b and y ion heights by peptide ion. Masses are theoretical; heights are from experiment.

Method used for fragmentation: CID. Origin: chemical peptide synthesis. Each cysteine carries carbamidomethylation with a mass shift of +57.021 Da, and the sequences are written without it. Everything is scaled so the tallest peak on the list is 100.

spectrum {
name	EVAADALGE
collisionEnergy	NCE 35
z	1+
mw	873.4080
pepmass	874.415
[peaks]
[300.16, 2] = b3
[371.19, 3] = b4
[389.20, 2] = y4
[486.22, 7] = b5
[504.23, 4] = y5
[557.26, 23] = b6
[575.27, 7] = y6
[646.30, 11] = y7
[670.34, 100] = b7
[727.36, 50] = b8
[745.37, 3] = y8
}

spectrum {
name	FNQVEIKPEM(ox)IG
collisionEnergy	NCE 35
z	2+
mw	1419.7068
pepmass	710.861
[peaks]
[262.12, 5] = b2
[336.16, 2] = y3
[345.68, 2] = y6^2+
[390.18, 11] = b3
[402.22, 4] = y7^2+
[430.24, 2] = b7^2+
[465.20, 2] = y4
[466.74, 2] = y8^2+
[478.76, 4] = b8^2+
[489.25, 19] = b4
[516.28, 7] = y9^2+
[543.28, 6] = b9^2+
[562.25, 27] = y5
[580.30, 17] = y10^2+
[616.80, 43] = b10^2+
[618.29, 23] = b5
[637.33, 13] = y11^2+
[673.34, 100] = b11^2+
[690.35, 54] = y6
[731.37, 29] = b6
[803.43, 21] = y7
[859.47, 11] = b7
[932.48, 35] = y8
[956.52, 4] = b8
[1031.54, 16] = y9
[1085.56, 5] = b9
[1159.60, 4] = y10
[1232.60, 8] = b10
}

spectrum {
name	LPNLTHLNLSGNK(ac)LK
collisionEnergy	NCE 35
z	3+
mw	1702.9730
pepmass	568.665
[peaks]
[211.14, 9] = b2
[260.20, 6] = y2
[325.19, 9] = b3
[338.69, 6] = b6^2+
[344.70, 6] = y6^2+
[395.23, 17] = b7^2+
[401.25, 6] = y7^2+
[430.30, 6] = y3
[438.27, 20] = b4
[452.26, 29] = b8^2+
[458.27, 9] = y8^2+
[508.80, 17] = b9^2+
[514.81, 29] = y9^2+
[539.32, 11] = b5
[544.35, 14] = y4
[552.31, 31] = b10^2+
[580.82, 6] = b11^2+
[583.34, 9] = y10^2+
[601.37, 46] = y5
[633.86, 31] = y11^2+
[676.38, 31] = b6
[688.40, 54] = y6
[690.40, 20] = y12^2+
[722.90, 69] = b13^2+
[747.43, 100] = y13^2+
[779.44, 14] = b14^2+
[789.46, 11] = b7
[795.95, 86] = y14^2+
[801.48, 23] = y7
[903.50, 6] = b8
[915.53, 20] = y8
}

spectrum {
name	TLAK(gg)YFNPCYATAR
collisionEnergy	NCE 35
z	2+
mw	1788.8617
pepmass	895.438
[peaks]
[347.20, 4] = y3
[418.24, 6] = y4
[476.75, 7] = b7^2+
[528.31, 10] = b4
[581.30, 4] = y5
[691.38, 14] = b5
[741.33, 3] = y6
[752.85, 20] = y11^2+
[788.37, 34] = y12^2+
[838.45, 100] = b6
[844.91, 1] = y13^2+
[952.49, 60] = b7
[1099.50, 39] = y9
[1209.57, 2] = b9
[1262.56, 44] = y10
[1372.64, 5] = b10
[1443.67, 4] = b11
[1504.70, 1] = y11
[1544.72, 2] = b12
[1575.74, 1] = y12
[1615.76, 2] = b13
}

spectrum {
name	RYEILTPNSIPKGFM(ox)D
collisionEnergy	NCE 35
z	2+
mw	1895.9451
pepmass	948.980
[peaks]
[449.21, 4] = b3
[485.17, 2] = y4
[562.30, 4] = b4
[613.27, 2] = y5
[675.38, 12] = b5
[710.32, 68] = y6
[735.41, 4] = b13^2+
[776.43, 29] = b6
[808.94, 7] = b14^2+
[823.40, 5] = y7
[870.93, 1] = y15^2+
[873.48, 6] = b7
[882.46, 13] = b15^2+
[910.43, 6] = y8
[987.53, 5] = b8
[1074.56, 8] = b9
[1121.53, 18] = y10
[1187.64, 100] = b10
[1222.58, 6] = y11
[1335.66, 1] = y12
[1412.79, 7] = b12
[1448.75, 1] = y13
}

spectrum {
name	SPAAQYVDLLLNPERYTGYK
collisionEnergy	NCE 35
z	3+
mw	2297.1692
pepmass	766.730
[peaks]
[256.13, 8] = b3
[327.17, 10] = b4
[367.20, 2] = y3
[394.21, 1] = y6^2+
[455.22, 6] = b5
[507.26, 4] = y8^2+
[564.28, 8] = y9^2+
[618.29, 4] = b6
[620.82, 5] = y10^2+
[677.36, 4] = y11^2+
[717.36, 2] = b7
[733.90, 19] = y12^2+
[787.41, 1] = y6
[791.42, 17] = y13^2+
[832.38, 3] = b8
[840.95, 42] = y14^2+
[922.48, 99] = y15^2+
[945.47, 2] = b9
[986.51, 89] = y16^2+
[1013.51, 5] = y8
[1022.03, 100] = y17^2+
[1057.55, 88] = y18^2+
[1058.55, 37] = b10
[1076.54, 1] = b19^2+
[1106.08, 3] = y19^2+
[1127.55, 2] = y9
[1171.64, 1] = b11
}

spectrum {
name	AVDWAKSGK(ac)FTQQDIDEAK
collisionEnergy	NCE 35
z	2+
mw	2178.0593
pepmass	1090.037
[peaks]
[347.19, 6] = y3
[462.22, 14] = y4
[472.22, 6] = b4
[524.25, 2] = y9^2+
[543.26, 23] = b5
[575.30, 25] = y5
[671.35, 6] = b6
[690.33, 15] = y6
[711.35, 1] = y12^2+
[745.38, 2] = b13^2+
[754.86, 3] = y13^2+
[758.38, 14] = b7
[802.89, 3] = b14^2+
[815.40, 10] = b8
[818.39, 24] = y7
[818.91, 24] = y14^2+
[854.43, 15] = y15^2+
[859.43, 3] = b15^2+
[916.94, 3] = b16^2+
[946.45, 10] = y8
[947.47, 100] = y16^2+
[981.47, 5] = b17^2+
[985.51, 21] = b9
[1004.98, 32] = y17^2+
[1016.98, 6] = b18^2+
[1047.50, 34] = y9
[1054.52, 8] = y18^2+
[1132.58, 12] = b10
[1194.56, 40] = y10
[1233.63, 7] = b11
[1361.68, 12] = b12
[1364.67, 11] = y11
[1421.69, 41] = y12
[1489.74, 9] = b13
[1508.72, 71] = y13
[1604.77, 21] = b14
[1636.82, 17] = y14
[1707.85, 6] = y15
[1717.85, 9] = b15
[1832.88, 22] = b16
[1961.92, 5] = b17
}

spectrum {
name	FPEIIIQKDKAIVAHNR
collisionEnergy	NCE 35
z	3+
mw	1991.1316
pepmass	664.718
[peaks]
[245.13, 8] = b2
[289.16, 4] = y2
[298.67, 1] = y5^2+
[355.21, 4] = y6^2+
[374.17, 17] = b3
[390.73, 7] = y7^2+
[426.22, 21] = y3
[454.77, 21] = y8^2+
[487.26, 14] = b4
[497.26, 42] = y4
[512.29, 6] = y9^2+
[542.81, 3] = b9^2+
[576.34, 11] = y10^2+
[596.33, 67] = y5
[600.34, 14] = b5
[606.85, 19] = b10^2+
[640.37, 14] = y11^2+
[642.37, 17] = b11^2+
[696.91, 28] = y12^2+
[698.91, 28] = b12^2+
[709.41, 33] = y6
[713.42, 8] = b6
[748.45, 14] = b13^2+
[753.45, 87] = y13^2+
[780.45, 33] = y7
[783.97, 12] = b14^2+
[809.99, 67] = y14^2+
[841.48, 6] = b7
[852.50, 10] = b15^2+
[874.51, 100] = y15^2+
[908.54, 7] = y8
[909.52, 8] = b16^2+
[923.04, 25] = y16^2+
[969.58, 6] = b8
[1023.57, 8] = y9
[1084.60, 8] = b9
[1212.70, 3] = b10
}

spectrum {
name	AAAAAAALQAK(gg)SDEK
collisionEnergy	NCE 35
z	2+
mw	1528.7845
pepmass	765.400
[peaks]
[276.16, 18] = y2
[285.16, 20] = b4
[356.19, 33] = b5
[391.18, 13] = y3
[427.23, 52] = b6
[460.23, 5] = y7^2+
[478.21, 79] = y4
[498.27, 55] = b7
[516.77, 1] = y8^2+
[526.80, 2] = b11^2+
[552.29, 2] = y9^2+
[587.81, 3] = y10^2+
[611.35, 65] = b8
[623.33, 11] = y11^2+
[658.84, 19] = y12^2+
[692.35, 1] = b14^2+
[694.36, 26] = y13^2+
[720.35, 75] = y5
[729.88, 4] = y14^2+
[739.41, 39] = b9
[791.39, 94] = y6
[810.45, 44] = b10
[919.45, 90] = y7
[1032.53, 100] = y8
[1052.58, 52] = b11
[1103.57, 83] = y9
[1139.62, 12] = b12
[1174.61, 57] = y10
[1245.64, 20] = y11
[1254.64, 24] = b13
[1316.68, 3] = y12
[1383.69, 17] = b14
[1387.72, 1] = y13
}

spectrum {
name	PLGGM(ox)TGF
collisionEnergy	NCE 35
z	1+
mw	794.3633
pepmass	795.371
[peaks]
[268.17, 4] = b3
[324.16, 17] = y3
[325.19, 15] = b4
[471.19, 13] = y4
[472.22, 78] = b5
[528.21, 9] = y5
[573.27, 17] = b6
[585.23, 100] = y6
[630.29, 67] = b7
[698.32, 37] = y7
}